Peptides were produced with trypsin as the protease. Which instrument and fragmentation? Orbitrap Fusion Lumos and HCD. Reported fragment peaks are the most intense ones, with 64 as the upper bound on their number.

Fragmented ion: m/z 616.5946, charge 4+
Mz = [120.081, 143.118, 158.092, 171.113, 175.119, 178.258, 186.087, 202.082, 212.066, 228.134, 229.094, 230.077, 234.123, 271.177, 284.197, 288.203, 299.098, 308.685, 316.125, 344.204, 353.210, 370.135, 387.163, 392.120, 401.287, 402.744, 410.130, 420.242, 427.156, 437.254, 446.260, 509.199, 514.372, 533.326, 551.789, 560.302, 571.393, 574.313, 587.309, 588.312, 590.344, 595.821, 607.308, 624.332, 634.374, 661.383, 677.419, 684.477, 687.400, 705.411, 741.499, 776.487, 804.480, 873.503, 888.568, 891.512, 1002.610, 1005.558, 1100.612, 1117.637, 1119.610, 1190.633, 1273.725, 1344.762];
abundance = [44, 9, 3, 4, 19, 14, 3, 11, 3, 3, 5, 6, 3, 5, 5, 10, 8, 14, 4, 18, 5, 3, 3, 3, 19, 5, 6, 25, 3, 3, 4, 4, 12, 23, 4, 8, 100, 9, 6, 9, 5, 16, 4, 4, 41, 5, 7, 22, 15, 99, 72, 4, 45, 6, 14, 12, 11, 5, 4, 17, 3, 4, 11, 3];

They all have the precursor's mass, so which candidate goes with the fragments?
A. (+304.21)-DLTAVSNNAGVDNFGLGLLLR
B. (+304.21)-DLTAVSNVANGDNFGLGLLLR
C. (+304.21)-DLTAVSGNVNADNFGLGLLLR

A, (+304.21)-DLTAVSNNAGVDNFGLGLLLR. In terms of matched b and y ions, the counts are 20 for A, 17 for B and 16 for C.

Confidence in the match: very strong
Fragment annotation: y1 = 175.119 | y2 = 288.203 | y3 = 401.287 | y4 = 514.372 | y5 = 571.393 | y6 = 684.477 | y7 = 741.499 | y8 = 888.568 | y9 = 1002.610 | y10 = 1117.637 | y12 = 1273.725 | y13 = 1344.762 | b1 = 420.242 | b2 = 533.326 | b3 = 634.374 | b4 = 705.411 | b5 = 804.480 | b6 = 891.512 | b7 = 1005.558 | b9 = 1190.633 | y1-NH3 = 158.092 | y2-NH3 = 271.177 | y10-NH3 = 1100.612 | b4-H2O = 687.400 | b6-H2O = 873.503 | a4 = 677.419 | a5 = 776.487 | internal AV-CO = 143.118 | internal AV = 171.113 | internal NA = 186.087 | internal SN = 202.082 | internal AGV = 228.134 | internal NN = 229.094 | internal DN = 230.077 | internal LGL = 284.197 | internal SNN = 316.125 | internal SNNA = 387.163 | imm F = 120.081